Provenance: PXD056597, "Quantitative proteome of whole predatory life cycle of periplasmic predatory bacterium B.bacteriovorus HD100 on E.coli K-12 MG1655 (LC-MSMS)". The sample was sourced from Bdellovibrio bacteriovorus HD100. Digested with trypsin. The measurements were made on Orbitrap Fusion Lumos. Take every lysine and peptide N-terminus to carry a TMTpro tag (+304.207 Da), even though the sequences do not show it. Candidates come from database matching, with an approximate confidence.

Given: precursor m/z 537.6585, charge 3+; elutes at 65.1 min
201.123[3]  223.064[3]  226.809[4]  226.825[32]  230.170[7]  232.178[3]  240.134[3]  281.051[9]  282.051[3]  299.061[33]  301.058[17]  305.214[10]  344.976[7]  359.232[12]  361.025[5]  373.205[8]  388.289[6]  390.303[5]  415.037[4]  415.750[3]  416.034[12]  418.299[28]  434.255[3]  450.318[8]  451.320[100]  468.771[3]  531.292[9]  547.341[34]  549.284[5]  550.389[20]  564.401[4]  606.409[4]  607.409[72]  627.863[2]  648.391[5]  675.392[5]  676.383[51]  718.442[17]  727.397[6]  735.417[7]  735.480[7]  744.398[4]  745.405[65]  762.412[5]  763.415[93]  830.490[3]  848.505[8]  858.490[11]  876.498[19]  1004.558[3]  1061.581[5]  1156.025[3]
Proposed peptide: LEESLQGVK [0.99]
Mods: only the fixed ones; Formula: C59[13C]14H125N13[15N]4O22; Calculated mass: 1609.9536 Da; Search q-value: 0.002; From protein: Uncharacterized protein (Bd1883, Q6MLX0); Residues: 39-47; Measured neutral mass: 1609.954 Da; Order taken from the database: none
Fragment assignments:
internal-SL	201.123
whole tag	305.214
a1	390.303
b1	418.299
y1	451.320
b2	547.341
y2	550.389
y3	607.409
a3	648.391
b3	676.383
y4-NH3	718.442
a4	735.417
b4-H2O	745.405
b4	763.415
a5	848.505
b5-H2O	858.490
b5	876.498
b6	1004.558
b7	1061.581